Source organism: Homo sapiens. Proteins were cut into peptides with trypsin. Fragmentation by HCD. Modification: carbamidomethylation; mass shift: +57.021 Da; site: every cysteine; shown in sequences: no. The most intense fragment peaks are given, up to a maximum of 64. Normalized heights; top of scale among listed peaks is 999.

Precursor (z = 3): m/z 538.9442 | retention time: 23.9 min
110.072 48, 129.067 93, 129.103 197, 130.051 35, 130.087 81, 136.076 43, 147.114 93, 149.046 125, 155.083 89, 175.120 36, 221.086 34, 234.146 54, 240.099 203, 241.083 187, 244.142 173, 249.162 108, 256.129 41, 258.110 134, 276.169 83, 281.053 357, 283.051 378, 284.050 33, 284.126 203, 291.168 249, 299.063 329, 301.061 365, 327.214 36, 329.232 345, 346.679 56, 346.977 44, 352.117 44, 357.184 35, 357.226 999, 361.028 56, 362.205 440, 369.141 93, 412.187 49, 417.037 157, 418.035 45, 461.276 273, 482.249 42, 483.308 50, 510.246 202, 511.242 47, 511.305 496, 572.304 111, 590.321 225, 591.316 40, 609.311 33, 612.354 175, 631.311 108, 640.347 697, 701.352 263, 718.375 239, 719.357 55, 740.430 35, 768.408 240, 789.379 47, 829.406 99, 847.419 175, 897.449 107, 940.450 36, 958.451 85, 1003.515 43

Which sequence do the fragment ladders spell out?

Precursor at m/z 538.9442 and 3+, hence neutral mass 1613.811 Da.

y ions read from the C-terminal end; the starting point is water plus a proton (19.018):
y1 147.114: +128.096 = K
y2 234.146: +87.032 = S
y3 291.168: +57.022 = G
y4 362.205: +71.037 = A
y5 461.276: +99.071 = V
y6 590.321: +129.045 = E
y7 718.375: +128.054 = Q
y8 847.419: +129.044 = E
The whole peptide (MH+) lies 767.40 above the last y ion, matching residues not identified by this step

b ladder, read from the N-terminal end, beginning with a proton (1.007):
b2 244.142: +243.135 = a gap that could be D + K, or R + S
b3 357.226: +113.084 = L/I
b5 511.305: +154.079 = a gap that could be G + P
b6 640.347: +129.042 = E
b7 768.408: +128.061 = Q
b8 897.449: +129.041 = E

From these steps alone: [243.135 Da]L[154.079 Da]EQEQEVAGSK. Any L could be I.

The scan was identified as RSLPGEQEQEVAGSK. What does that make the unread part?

RS weighs 243.133, for the gap of 243.135.
PG weighs 154.074, for the gap of 154.079.
Total: 1613.801 Da calculated, 1613.811 Da from the precursor.

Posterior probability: 0.99
Matched peaks: internal AG (129.067), y1-18 (129.103), y1-17 (130.087), y1 (147.114), internal PG (155.083), y2 (234.146), internal EQ-18 (240.099), b2 (244.142), internal EQ (258.110), internal PGE (284.126), y3 (291.168), a3 (329.232), b3 (357.226), y4 (362.205), internal PGEQ (412.187), y5 (461.276), a5 (483.308), b5 (511.305), y6-18 (572.304), y6 (590.321), a6 (612.354), b6 (640.347), y7-17 (701.352), y7 (718.375), b7 (768.408), y8-18 (829.406), y8 (847.419), b8 (897.449), y9-17 (958.451)